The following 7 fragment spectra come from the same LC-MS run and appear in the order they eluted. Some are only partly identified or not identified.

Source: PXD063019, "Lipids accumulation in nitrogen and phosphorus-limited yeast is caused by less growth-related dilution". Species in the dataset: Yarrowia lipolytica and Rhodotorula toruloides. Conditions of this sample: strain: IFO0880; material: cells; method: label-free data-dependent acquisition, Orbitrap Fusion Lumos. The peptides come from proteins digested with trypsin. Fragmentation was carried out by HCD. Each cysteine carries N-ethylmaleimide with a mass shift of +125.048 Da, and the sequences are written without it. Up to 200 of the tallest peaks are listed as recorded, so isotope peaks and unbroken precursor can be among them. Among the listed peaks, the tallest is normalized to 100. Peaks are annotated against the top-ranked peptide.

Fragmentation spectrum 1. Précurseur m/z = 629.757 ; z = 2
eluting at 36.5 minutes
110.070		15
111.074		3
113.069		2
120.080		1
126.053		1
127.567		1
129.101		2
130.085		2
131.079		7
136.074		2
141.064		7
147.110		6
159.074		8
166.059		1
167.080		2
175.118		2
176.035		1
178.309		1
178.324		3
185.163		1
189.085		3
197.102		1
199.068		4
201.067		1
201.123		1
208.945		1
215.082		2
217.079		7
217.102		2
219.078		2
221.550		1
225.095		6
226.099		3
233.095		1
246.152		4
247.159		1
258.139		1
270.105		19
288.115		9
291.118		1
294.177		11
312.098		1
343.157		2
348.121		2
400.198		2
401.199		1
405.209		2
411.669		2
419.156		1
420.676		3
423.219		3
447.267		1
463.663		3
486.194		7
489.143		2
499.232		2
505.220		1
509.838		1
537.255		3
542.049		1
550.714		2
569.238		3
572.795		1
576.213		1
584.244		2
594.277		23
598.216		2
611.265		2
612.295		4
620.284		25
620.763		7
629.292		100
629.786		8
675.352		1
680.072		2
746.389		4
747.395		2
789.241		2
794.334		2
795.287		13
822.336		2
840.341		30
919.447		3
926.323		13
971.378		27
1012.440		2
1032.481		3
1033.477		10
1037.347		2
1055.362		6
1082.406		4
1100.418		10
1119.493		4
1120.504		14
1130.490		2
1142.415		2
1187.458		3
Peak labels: 147.110 y1 +K, 294.177 y2 +F, 423.219 y3 +E, 537.255 y4 +N, 594.277 y5 +G, 822.336 y6 +C, 411.669 y6(2+), 159.074 b2 +AS, 288.115 b3 +E, 129.101 y1-H2O, 130.085 y1-NH3, 405.209 y3-H2O, 141.064 b2-H2O, 270.105 b3-H2O, 131.079 a2, 120.080 imm. F
Potential peptides:
1) ASEM[+15.9949]CGNEFK selected as M+2 (90%)
Bonds covered: 8 of 9; Precursor neutral mass: 1257.499 Da (M+2 peak)

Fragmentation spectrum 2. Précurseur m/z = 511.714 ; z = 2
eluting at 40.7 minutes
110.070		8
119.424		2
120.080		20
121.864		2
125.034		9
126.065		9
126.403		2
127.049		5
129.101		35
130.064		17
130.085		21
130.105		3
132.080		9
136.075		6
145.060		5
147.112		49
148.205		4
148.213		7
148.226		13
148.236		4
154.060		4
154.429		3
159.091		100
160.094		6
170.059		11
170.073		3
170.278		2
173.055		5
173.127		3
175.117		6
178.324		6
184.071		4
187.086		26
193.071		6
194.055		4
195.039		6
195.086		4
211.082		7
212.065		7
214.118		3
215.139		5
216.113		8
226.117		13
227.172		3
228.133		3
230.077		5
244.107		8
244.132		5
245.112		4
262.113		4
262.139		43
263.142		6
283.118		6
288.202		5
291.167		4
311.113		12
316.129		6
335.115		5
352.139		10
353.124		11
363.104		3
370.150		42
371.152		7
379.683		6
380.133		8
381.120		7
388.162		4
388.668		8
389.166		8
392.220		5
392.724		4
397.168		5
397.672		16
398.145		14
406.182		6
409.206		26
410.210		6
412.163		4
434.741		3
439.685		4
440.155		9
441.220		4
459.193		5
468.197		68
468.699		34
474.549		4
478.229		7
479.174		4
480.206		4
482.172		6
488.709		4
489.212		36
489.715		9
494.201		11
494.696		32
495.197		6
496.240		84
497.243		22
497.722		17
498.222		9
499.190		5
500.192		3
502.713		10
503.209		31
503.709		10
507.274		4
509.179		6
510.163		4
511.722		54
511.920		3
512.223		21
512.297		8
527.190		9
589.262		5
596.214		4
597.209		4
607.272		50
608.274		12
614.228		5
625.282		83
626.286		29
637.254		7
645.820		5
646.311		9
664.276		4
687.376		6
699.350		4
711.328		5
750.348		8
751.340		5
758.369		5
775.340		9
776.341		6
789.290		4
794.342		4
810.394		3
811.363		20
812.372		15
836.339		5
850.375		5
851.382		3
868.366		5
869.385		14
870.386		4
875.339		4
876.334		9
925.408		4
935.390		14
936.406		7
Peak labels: 147.112 y1 +K, 262.139 y2 +D, 409.206 y3 +F, 496.240 y4 +S, 625.282 y5 +E, 811.363 y6 +W, 406.182 y6(2+), 868.366 y7 +G, 925.408 y8 +G, 212.065 b3 +N[-17.0265]GG, 398.145 b4 +W, 527.190 b5 +E, 614.228 b6 +S, 129.101 y1-H2O, 130.085 y1-NH3, 244.132 y2-H2O, 478.229 y4-H2O, 607.272 y5-H2O, 794.342 y6-NH3, 397.672 y6-NH3(2+), 850.375 y7-H2O, 194.055 b3-H2O, 195.039 b3-NH3, 380.133 b4-H2O, 381.120 b4-NH3, 509.179 b5-H2O, 596.214 b6-H2O, 127.049 a2, 184.071 a3, 370.150 a4, 499.190 a5, 502.713 p-H2O(2+), 503.209 p-NH3(2+), 216.113 GW-CO internal, 244.107 GW internal, 316.129 WE internal, 479.174 ESFD internal, 120.080 imm. F, 159.091 imm. W, 130.105 y1-H2O+i, 160.094 imm. W+i, 263.142 y2+i, 371.152 a4+i, 410.210 y3+i, 497.243 y4+i, 500.192 a5+i, 503.709 p-NH3(2+)+i, 608.274 y5-H2O+i, 626.286 y5+i, 812.372 y6+i, 851.382 y7-H2O+i
Potential peptides:
1) N[-17.0265]GGWESFDK (75%)
2) something else (25%)
Precursor neutral mass: 1021.413 Da

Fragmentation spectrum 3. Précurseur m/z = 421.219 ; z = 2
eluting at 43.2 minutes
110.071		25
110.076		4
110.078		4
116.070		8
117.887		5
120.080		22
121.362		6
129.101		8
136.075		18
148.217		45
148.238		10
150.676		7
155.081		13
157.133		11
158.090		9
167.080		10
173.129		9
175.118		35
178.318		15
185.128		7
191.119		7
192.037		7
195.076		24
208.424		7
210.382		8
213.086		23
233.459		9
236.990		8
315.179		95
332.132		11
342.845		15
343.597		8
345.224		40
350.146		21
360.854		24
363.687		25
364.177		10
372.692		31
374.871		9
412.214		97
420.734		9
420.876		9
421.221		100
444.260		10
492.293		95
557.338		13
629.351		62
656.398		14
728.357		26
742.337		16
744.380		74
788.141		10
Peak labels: 175.118 y1 +R, 345.224 y3 +GI, 492.293 y4 +F, 629.351 y5 +H, 315.179 y5(2+), 744.380 y6 +D, 372.692 y6(2+), 213.086 b2 +PD, 350.146 b3 +H, 158.090 y1-NH3, 363.687 y6-H2O(2+), 364.177 y6-NH3(2+), 195.076 b2-H2O, 332.132 b3-H2O, 412.214 p-H2O(2+), 421.221 p(2+), 110.071 imm. H, 120.080 imm. F
Potential peptides:
1) PDHFGIR (98%)
Bonds covered: 5 of 6; Precursor neutral mass: 840.423 Da

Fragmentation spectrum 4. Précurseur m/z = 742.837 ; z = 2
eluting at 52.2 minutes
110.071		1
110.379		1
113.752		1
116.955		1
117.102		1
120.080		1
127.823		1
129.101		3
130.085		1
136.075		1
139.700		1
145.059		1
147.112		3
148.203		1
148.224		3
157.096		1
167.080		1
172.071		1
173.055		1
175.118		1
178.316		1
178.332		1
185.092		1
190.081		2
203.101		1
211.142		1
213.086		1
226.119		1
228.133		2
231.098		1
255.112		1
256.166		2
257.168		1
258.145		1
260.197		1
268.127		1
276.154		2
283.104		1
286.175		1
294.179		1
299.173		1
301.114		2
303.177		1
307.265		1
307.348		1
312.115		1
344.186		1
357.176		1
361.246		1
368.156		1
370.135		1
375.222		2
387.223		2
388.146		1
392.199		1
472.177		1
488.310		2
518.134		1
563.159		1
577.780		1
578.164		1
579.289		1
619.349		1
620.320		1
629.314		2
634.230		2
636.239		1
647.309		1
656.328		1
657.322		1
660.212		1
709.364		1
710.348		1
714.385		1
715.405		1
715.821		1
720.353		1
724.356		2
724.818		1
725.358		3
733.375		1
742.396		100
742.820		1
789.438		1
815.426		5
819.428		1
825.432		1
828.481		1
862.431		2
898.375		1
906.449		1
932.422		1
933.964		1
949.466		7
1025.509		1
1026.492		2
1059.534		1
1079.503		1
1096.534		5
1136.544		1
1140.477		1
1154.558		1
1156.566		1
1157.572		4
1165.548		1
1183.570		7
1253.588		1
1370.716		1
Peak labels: 147.112 y1 +K, 276.154 y2 +E, 375.222 y3 +V, 488.310 y4 +L, 619.349 y5 +M, 862.431 y7 +NE, 949.466 y8 +S, 1096.534 y9 +F, 1183.570 y10 +S, 656.328 y11(2+) +Q, 173.055 b2 +DG, 301.114 b3 +Q, 388.146 b4 +S, 129.101 y1-H2O, 130.085 y1-NH3, 258.145 y2-H2O, 932.422 y8-NH3, 1079.503 y9-NH3, 1165.548 y10-H2O, 647.309 y11-H2O(2+), 283.104 b3-H2O, 370.135 b4-H2O, 145.059 a2, 120.080 imm. F
Potential peptides:
1) DGQSFSNEMLVEK selected as M+1 (90%)
Bonds covered: 10 of 12; Precursor neutral mass: 1483.659 Da (M+1 peak)

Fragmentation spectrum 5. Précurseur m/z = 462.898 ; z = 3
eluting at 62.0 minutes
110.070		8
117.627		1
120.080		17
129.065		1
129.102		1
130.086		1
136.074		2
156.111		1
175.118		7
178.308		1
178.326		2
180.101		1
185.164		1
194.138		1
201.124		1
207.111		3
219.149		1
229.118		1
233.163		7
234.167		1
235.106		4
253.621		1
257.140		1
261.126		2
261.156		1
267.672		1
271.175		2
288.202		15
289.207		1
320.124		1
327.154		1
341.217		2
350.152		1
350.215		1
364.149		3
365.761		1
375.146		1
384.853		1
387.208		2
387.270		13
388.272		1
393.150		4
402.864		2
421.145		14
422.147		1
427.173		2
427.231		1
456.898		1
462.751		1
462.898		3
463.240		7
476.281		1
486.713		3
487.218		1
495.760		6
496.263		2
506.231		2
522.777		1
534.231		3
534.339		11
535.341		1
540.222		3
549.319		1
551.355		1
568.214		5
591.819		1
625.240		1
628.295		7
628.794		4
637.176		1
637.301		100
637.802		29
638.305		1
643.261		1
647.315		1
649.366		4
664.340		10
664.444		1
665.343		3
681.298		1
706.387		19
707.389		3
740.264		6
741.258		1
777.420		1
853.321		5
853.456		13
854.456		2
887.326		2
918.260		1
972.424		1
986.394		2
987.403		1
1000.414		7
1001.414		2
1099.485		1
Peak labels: 175.118 y1 +R, 288.202 y2 +I, 387.270 y3 +V, 194.138 y3(2+), 534.339 y4 +F, 267.672 y4(2+), 649.366 y5 +D, 706.387 y6 +G, 853.456 y7 +F, 427.231 y7(2+), 495.760 y8(2+) +H, 637.301 y11(2+) +D[-18.0106]GE, 534.231 b5, 681.298 b6 +F, 427.173 b8(2+) +GD, 1000.414 b9 +F, 1099.485 b10 +V, 271.175 y2-NH3, 628.295 y11-H2O(2+), 506.231 a5, 972.424 a9, 456.898 p-H2O(3+), 462.898 p(3+), 320.124 FGD internal, 421.145 D[-18.0106]GEH internal, 110.070 imm. H, 120.080 imm. F, 289.207 y2+i, 388.272 y3+i, 422.147 D[-18.0106]GEH internal+i, 496.263 y8(2+)+i, 535.341 y4+i, 628.794 y11-H2O(2+)+i, 637.802 y11(2+)+i, 638.305 y11(2+)+2i, 707.389 y6+i, 854.456 y7+i, 1001.414 b9+i
Potential peptides:
1) LD[-18.0106]GEHFGDFVIR (55%)
2) LDGE[-18.0106]HFGDFVIR (35%)
The fragments leave the site open.
Precursor neutral mass: 1385.672 Da

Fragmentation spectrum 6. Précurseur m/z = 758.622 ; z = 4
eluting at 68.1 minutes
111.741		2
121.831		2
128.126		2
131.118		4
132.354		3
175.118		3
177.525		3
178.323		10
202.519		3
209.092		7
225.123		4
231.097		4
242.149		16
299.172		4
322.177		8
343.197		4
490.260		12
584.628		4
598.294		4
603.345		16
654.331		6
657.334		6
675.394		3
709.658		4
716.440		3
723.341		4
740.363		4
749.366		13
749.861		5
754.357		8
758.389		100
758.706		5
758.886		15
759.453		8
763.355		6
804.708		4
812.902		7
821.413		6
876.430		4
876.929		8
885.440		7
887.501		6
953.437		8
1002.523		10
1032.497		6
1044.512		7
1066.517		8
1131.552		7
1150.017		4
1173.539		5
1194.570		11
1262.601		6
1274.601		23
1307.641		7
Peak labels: 175.118 y1 +R, 490.260 y4 +SLD, 603.345 y5 +I, 716.440 y6 +L, 887.501 y8 +GN, 1002.523 y9 +D, 1131.552 y10 +E, 1262.601 y11 +M, 299.172 b3 +QAV, 821.413 b16(2+), 885.440 b17(2+) +Q, 1066.517 b10-NH3, 763.355 b15-NH3(2+), 812.902 b16-NH3(2+), 876.430 b17-H2O(2+), 876.929 b17-NH3(2+), 1150.017 b22-NH3(2+), 754.357 p-NH3(4+)
Potential peptides:
1) QAVIN[+0.9840]GPHQHPGASFVQMEDGNLISLDR (80%)
2) something else (20%)
Precursor neutral mass: 3030.459 Da

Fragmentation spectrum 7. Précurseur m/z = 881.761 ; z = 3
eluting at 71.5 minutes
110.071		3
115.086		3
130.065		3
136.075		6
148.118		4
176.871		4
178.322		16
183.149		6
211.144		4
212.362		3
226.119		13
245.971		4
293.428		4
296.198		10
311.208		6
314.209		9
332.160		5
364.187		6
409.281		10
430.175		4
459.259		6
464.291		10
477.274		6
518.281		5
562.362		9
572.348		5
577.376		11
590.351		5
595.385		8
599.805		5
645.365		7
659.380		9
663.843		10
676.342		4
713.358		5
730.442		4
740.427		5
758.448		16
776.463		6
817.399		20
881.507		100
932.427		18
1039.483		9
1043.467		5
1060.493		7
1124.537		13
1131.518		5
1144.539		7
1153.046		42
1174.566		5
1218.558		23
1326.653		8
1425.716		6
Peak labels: 518.281 y4, 817.399 y8, 932.427 y9 +N[+0.9840], 1060.493 y10 +Q, 1131.518 y11 +A, 1218.558 y12 +S, 1039.483 y19(2+), 1124.537 y21(2+) +GL, 1153.046 y22(2+) +G, 226.119 b3 +AGP, 1326.653 b13, 663.843 b13(2+), 1425.716 b14 +V, 713.358 b14(2+), 1043.467 y10-NH3, 1144.539 y22-NH3(2+), 183.149 PL-CO internal, 211.144 PL internal
Potential peptides:
1) AGPLGGLFRPDNMVSAQN[+0.9840]GAGNNWAK (90%)
Bonds covered: 11 of 25; Precursor neutral mass: 2642.261 Da